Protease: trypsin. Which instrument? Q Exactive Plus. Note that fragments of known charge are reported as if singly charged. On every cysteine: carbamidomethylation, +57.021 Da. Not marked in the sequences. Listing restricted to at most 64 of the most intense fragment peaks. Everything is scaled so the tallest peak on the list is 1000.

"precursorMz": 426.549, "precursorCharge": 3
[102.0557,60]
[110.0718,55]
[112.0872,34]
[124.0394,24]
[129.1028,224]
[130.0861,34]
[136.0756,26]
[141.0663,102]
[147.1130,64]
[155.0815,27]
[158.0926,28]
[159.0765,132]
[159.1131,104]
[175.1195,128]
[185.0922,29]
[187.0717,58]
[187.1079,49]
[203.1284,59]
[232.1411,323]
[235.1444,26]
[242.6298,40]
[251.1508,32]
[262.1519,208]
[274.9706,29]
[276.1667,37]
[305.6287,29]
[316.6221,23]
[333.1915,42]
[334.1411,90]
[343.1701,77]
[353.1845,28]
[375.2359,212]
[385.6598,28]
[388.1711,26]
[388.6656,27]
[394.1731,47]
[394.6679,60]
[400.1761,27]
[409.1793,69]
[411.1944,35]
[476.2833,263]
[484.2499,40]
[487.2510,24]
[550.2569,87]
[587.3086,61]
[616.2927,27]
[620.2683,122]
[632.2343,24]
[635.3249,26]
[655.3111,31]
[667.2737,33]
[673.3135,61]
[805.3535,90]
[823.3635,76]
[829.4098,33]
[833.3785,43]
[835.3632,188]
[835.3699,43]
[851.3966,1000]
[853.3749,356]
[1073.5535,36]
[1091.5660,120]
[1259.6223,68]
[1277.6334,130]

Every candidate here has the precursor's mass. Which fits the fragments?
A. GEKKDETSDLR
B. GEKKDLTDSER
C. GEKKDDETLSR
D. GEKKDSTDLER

C, sequence GEKKDDETLSR. The matched b and y ions number 4 for A, 4 for B, 8 for C and 4 for D.

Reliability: 99%
Fragment annotation: {"immonium E": 102.0557, "immonium R-NH3": 112.0872, "y(1)-NH3": 158.0926, "a(2)": 159.0765, "y(1)": 175.1195, "b(2)": 187.0717, "y(2)": 262.1519, "y(3)": 375.2359, "y(4)": 476.2833, "internal-KKDD": 487.2510, "y(5)-H2O": 587.3086, "b(6)-H2O": 655.3111, "b(6)": 673.3135, "y(7)": 835.3699, "y(9)-H2O": 1073.5535, "y(9)": 1091.5660, "prec": 1277.6334}